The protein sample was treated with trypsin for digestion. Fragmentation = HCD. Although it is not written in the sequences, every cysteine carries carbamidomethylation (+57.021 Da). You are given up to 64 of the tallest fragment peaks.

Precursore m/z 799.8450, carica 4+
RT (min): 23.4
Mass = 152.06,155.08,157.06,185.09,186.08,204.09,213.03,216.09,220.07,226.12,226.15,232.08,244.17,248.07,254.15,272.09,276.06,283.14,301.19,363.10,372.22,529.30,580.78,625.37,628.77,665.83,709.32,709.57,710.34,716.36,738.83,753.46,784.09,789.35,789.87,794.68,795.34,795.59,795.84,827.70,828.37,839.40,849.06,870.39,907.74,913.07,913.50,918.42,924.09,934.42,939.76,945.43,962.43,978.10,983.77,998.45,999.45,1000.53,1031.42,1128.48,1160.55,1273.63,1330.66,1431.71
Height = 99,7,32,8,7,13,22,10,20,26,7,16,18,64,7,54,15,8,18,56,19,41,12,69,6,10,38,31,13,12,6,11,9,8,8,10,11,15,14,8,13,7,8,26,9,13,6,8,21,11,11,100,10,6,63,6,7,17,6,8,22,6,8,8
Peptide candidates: {"SCDPQGAVRDDCEQM[Oxidation]TGLCSCKPGVAGPK": 0.98}
Mods: oxidation on M15
Mass error: -0.1 ppm
Bond coverage: 20 of 28
Residues whose order the peaks leave open: S1-C2, G6-A7, R9-D11, E13-Q14, P23-V25, P28-K29
What each peak is: 244.17 is y_2, 301.19 is y_3, 372.22 is y_4, 625.37 is y_7, 753.46 is y_8, 913.50 is y_9, 1000.53 is y_10, 1160.55 is y_11, 580.78 is y_11²⁺, 1273.63 is y_12, 1330.66 is y_13, 665.83 is y_13²⁺, 1431.71 is y_14, 716.36 is y_14²⁺, 789.87 is y_15²⁺, 918.42 is y_17²⁺, 998.45 is y_18²⁺, 794.68 is y_21³⁺, 827.70 is y_22³⁺, 870.39 is y_24³⁺, 913.07 is y_25³⁺, 945.43 is y_26³⁺, 709.32 is y_26⁴⁺, 983.77 is y_27³⁺, 248.07 is b_2, 363.10 is b_3, 226.15 is y_2-H2O, 220.07 is a_2, 795.34 is precursor-H2O⁴⁺, 795.59 is precursor-NH3⁴⁺, 155.08 is int PG, 226.12 is int PQ, 254.15 is int PGV, 276.06 is int CD, 283.14 is int PQG, 709.57 is y_26⁴⁺ iso1, 795.84 is precursor-NH3⁴⁺ iso1